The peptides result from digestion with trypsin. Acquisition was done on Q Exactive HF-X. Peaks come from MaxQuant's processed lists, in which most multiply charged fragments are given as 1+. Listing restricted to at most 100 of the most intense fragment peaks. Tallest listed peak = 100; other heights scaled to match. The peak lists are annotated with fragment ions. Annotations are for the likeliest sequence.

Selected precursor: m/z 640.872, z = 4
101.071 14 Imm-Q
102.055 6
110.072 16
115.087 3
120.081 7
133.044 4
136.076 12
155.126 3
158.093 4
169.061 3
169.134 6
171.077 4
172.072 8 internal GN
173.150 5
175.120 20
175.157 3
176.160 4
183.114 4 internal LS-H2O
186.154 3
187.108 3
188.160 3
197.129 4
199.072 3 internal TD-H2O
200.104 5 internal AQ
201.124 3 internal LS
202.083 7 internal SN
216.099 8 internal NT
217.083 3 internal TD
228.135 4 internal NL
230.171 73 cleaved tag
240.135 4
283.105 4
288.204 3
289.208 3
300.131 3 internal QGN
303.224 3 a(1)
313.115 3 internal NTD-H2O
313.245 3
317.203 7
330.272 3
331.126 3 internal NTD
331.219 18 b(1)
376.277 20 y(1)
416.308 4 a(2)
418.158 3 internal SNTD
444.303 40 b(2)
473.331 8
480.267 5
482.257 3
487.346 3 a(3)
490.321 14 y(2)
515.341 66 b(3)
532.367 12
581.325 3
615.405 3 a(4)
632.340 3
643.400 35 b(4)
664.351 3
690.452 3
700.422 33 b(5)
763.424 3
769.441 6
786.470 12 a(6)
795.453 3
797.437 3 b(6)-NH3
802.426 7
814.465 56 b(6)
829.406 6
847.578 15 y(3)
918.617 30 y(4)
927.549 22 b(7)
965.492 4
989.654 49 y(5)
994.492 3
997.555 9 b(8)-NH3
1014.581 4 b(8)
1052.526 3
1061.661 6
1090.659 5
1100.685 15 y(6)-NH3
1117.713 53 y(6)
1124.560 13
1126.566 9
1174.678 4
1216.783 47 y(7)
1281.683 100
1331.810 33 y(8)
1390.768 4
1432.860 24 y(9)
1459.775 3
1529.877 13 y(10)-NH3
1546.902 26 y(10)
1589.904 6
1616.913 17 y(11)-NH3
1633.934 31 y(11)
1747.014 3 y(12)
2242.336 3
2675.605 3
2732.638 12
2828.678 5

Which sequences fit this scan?
[TMT6plex]-TIAQGNLSNTDVQAAK[TMT6plex]NK[TMT6plex]
Est. probability: 99%
Close rivals: none found